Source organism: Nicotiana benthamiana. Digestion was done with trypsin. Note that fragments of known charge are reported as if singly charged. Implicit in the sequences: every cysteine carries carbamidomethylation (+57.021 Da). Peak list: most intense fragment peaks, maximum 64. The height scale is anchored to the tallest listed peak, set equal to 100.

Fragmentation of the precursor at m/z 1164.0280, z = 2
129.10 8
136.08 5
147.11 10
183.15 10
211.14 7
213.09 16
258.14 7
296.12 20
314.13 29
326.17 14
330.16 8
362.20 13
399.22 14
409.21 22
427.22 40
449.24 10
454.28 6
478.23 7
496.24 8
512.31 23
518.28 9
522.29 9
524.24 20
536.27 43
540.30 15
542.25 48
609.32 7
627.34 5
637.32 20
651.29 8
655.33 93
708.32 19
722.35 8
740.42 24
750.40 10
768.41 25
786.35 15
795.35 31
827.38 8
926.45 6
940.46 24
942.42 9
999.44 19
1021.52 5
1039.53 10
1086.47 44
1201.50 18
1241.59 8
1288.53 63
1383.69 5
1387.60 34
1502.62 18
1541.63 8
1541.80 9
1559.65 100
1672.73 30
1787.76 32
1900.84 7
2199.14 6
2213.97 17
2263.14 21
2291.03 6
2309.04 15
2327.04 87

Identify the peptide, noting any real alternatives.
1. LPDTLDIGDVSDSGFSGDSSSQK | 0.99

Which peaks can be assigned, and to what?
147.11 y1; 362.20 y3; 449.24 y4; 536.27 y5; 651.29 y6; 708.32 y7; 795.35 y8; 942.42 y9; 999.44 y10; 1086.47 y11; 1201.50 y12; 1288.53 y13; 1387.60 y14; 1502.62 y15; 1559.65 y16; 1672.73 y17; 1787.76 y18; 1900.84 y19; 2213.97 y22; 211.14 b2; 326.17 b3; 427.22 b4; 540.30 b5; 655.33 b6; 768.41 b7; 940.46 b9; 1039.53 b10; 1241.59 b12; 129.10 y1-H2O; 258.14 y2-NH3; 1541.63 y16-H2O; 409.21 b4-H2O; 522.29 b5-H2O; 637.32 b6-H2O; 750.40 b7-H2O; 1021.52 b10-H2O; 183.15 a2; 399.22 a4; 512.31 a5; 627.34 a6; 740.42 a7; 2327.04 precursor; 213.09 internal PD; 296.12 internal PDT-H2O; 314.13 internal PDT; 330.16 internal DTL; 542.25 internal PDTLD

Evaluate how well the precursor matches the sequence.
Calc. m/z 1164.0297, error -1.5 ppm.

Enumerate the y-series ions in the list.
y1, y3, y4, y5, y6, y7, y8, y9, y10, y11, y12, y13, y14, y15, y16, y17, y18, y19 and y22.

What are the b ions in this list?
b2, b3, b4, b5, b6, b7, b9, b10 and b12.